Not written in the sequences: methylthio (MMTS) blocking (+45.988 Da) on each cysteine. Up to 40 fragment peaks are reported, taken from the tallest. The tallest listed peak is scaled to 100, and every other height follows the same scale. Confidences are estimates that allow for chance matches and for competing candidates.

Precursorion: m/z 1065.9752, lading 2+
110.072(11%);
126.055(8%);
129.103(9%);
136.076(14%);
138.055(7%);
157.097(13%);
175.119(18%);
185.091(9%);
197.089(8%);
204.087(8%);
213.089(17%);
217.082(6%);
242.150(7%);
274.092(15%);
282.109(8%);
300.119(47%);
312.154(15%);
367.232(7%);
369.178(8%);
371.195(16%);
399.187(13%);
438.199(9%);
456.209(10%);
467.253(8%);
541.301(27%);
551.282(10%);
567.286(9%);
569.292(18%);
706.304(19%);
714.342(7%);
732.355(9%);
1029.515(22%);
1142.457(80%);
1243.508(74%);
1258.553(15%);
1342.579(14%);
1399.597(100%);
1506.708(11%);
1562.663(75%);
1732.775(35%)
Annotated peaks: 175.119 [y(1) +R], 567.286 [y(4) +TYQ], 1142.457 [y(9)], 1243.508 [y(10) +T], 1342.579 [y(11) +V], 1399.597 [y(12) +G], 1562.663 [y(13) +Y], 1732.775 [y(15) +GL], 185.091 [b(2) +SP], 300.119 [b(3) +D], 399.187 [b(4) +V], 456.209 [b(5) +G], 569.292 [b(6) +L], 732.355 [b(7) +Y], 282.109 [b(3)-H2O], 438.199 [b(5)-H2O], 551.282 [b(6)-H2O], 714.342 [b(7)-H2O], 157.097 [a(2)], 371.195 [a(4)], 541.301 [a(6)], 213.089 [int. PD], 312.154 [int. PDV], 369.178 [int. PDVG], 136.076 [immonium Y]
Match: SPDVGLYGVTPECAETYQR (99%)
PTMs: only the fixed ones; Precursor error: -1.9 ppm; Intensity explained: 80%; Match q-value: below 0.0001; Protein: IQ motif containing GTPase activating protein 3 (IQGAP1, A0A8V0WZC4); Residues: 680-698; Taxon: Gallus gallus; Neutral mass: 2129.936 Da; Order taken from the database: S1-P2, P11-E15, T16-Q18

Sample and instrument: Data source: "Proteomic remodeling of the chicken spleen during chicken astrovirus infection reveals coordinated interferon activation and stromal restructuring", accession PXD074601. Sample organism: Gallus gallus. Conditions of this sample: strain: specific-pathogen-free White Leghorn; material: spleen; time: 4 days post-infection. The digest was prepared with trypsin. Run on Q Exactive.